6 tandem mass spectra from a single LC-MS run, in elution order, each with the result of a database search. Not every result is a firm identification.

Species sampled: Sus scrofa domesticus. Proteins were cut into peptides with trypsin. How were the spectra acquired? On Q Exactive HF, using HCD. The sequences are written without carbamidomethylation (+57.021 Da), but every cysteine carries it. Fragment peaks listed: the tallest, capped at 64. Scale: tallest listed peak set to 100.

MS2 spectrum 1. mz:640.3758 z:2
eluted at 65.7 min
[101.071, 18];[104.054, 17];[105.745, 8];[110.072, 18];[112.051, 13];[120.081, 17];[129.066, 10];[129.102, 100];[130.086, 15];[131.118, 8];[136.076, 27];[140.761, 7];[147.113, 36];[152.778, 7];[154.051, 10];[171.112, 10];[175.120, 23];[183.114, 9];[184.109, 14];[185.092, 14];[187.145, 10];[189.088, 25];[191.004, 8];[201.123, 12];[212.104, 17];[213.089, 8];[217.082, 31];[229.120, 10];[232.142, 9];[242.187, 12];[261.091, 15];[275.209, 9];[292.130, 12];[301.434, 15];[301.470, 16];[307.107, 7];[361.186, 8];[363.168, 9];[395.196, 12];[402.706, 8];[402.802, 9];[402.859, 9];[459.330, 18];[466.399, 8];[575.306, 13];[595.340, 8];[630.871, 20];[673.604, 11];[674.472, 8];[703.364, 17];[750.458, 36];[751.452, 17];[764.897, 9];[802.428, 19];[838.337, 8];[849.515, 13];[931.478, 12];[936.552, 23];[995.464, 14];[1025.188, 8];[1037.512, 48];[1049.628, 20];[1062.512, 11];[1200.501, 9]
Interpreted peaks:
147.11 y1
275.21 y2
459.33 y4
750.46 y6
849.52 y7
936.55 y8
1049.63 y9
129.10 y1-H2O
130.09 y1-NH3
212.10 b2-H2O
213.09 b2-NH3
101.07 a1
630.87 precursor-H2O^2
363.17 YQA internal
136.08 imm Y
Rank 1: QTLSVYQALKK selected as M+1
Certainty: 99%

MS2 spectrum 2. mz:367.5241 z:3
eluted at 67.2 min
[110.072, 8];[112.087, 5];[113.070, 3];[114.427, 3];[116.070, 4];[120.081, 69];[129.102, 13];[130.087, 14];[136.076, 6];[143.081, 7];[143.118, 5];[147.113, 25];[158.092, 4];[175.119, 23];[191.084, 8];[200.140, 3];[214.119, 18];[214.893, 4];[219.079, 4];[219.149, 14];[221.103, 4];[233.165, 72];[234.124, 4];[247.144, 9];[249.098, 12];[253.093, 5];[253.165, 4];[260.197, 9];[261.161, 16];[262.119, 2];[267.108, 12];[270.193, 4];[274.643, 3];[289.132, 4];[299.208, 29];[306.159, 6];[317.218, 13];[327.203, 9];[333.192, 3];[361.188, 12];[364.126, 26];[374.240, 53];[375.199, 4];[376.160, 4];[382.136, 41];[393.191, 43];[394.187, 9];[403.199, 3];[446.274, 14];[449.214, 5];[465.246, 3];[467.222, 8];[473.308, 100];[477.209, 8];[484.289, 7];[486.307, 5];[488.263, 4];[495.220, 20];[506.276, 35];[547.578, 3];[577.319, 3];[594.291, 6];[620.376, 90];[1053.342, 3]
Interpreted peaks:
175.12 y1
306.16 y2
393.19 y3
506.28 y4
267.11 b2
382.14 b3
495.22 b4
594.29 b5
158.09 y1-NH3
289.13 y2-NH3
488.26 y4-H2O
249.10 b2-H2O
364.13 b3-H2O
477.21 b4-H2O
467.22 a4
361.19 precursor-H2O^3
465.25 HDLV internal
110.07 imm H
112.09 imm R-NH3
Rank 1: EHDLVLSMR selected as M+1
Certainty: 99%

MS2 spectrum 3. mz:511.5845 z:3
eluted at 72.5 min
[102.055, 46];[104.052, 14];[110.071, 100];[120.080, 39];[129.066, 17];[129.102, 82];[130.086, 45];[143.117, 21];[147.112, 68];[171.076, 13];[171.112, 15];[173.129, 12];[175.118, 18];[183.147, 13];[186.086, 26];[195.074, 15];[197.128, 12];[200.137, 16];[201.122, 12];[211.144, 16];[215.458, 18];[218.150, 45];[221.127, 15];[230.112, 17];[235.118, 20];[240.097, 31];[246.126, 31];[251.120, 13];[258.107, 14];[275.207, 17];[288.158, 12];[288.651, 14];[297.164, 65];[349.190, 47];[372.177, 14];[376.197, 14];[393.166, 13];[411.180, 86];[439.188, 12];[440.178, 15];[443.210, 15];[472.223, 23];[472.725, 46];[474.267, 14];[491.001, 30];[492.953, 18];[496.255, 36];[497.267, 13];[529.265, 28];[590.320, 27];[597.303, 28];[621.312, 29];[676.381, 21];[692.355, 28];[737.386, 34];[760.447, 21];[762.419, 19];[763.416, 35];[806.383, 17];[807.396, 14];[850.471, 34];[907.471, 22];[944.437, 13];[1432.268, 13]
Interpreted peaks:
147.11 y1
218.15 y2
349.19 y3
496.26 y4
597.30 y5
411.18 b3
621.31 b5
692.36 b6
806.38 b7
129.10 y1-H2O
130.09 y1-NH3
200.14 y2-H2O
201.12 y2-NH3
393.17 b3-H2O
246.13 a2
102.06 imm E
104.05 imm M
110.07 imm H
120.08 imm F
Rank 1: CLHPLANETFMAK selected as M+1
Certainty: 99%

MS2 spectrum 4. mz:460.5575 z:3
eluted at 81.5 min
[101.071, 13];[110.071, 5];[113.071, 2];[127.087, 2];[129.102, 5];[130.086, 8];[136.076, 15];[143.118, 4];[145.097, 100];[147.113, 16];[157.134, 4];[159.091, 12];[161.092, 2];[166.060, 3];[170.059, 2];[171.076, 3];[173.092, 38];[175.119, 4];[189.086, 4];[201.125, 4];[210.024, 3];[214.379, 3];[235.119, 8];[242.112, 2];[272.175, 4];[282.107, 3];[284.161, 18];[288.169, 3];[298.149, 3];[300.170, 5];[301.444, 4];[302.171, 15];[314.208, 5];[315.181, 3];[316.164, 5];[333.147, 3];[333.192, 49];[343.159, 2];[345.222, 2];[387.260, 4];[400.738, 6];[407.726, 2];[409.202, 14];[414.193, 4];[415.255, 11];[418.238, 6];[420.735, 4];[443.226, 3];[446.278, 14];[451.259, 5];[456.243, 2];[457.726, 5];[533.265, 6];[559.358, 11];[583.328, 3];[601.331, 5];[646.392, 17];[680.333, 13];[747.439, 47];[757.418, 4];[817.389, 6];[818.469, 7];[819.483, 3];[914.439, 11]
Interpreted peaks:
175.12 y1
418.24 y4
533.27 y5
680.33 y6
817.39 y7
409.20 y7^2
914.44 y8
457.73 y8^2
143.12 a2
110.07 imm H
136.08 imm Y
Rank 1: LGMYPHFDSVGR selected as M+1
Certainty: 90%

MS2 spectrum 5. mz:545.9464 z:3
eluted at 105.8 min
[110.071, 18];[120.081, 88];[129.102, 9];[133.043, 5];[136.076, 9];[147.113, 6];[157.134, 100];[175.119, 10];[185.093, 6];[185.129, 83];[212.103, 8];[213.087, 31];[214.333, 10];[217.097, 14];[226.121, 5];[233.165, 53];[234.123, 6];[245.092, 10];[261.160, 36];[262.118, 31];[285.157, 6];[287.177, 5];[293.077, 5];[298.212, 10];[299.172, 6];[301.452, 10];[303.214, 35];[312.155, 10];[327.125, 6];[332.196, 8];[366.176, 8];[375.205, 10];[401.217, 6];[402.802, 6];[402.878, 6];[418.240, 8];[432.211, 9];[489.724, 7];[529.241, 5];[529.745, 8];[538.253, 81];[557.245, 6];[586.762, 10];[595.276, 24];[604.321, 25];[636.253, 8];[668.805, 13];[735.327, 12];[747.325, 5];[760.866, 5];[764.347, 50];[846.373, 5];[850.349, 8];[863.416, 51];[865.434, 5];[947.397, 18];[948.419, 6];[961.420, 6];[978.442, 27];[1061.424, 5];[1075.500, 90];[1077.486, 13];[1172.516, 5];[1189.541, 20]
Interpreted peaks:
147.11 y1
303.21 y2
418.24 y3
604.32 y4
764.35 y5
863.42 y6
432.21 y6^2
978.44 y7
489.72 y7^2
1075.50 y8
538.25 y8^2
1189.54 y9
595.28 y9^2
668.81 y10^2
760.87 y12^2
185.13 b2
298.21 b3
129.10 y1-H2O
401.22 y3-NH3
747.33 y5-NH3
961.42 y7-NH3
529.24 y8-H2O^2
529.75 y8-NH3^2
1172.52 y9-NH3
586.76 y9-NH3^2
157.13 a2
185.09 PD-CO internal
212.10 NP internal
213.09 PD internal
233.17 LF-CO internal
234.12 FN-CO internal
261.16 LF internal
262.12 FN internal
312.16 PDV internal
332.20 ALF internal
375.21 LFN internal
120.08 imm F
133.04 imm C(cam)
Rank 1: LALFNPDVCWDRK selected as M+2
Certainty: 99%

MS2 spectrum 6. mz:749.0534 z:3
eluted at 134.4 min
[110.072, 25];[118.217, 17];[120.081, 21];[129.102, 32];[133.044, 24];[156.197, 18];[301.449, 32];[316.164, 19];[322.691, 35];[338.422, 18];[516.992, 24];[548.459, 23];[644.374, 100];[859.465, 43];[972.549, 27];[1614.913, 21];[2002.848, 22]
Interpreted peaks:
644.37 y6
322.69 y6^2
859.47 y8
972.55 y9
133.04 imm C(cam)
Rank 1: LGDSGIQELCQALSQPGTTLR selected as M+1
Certainty: 60%
Competing matches: another sequence or form, probability 40%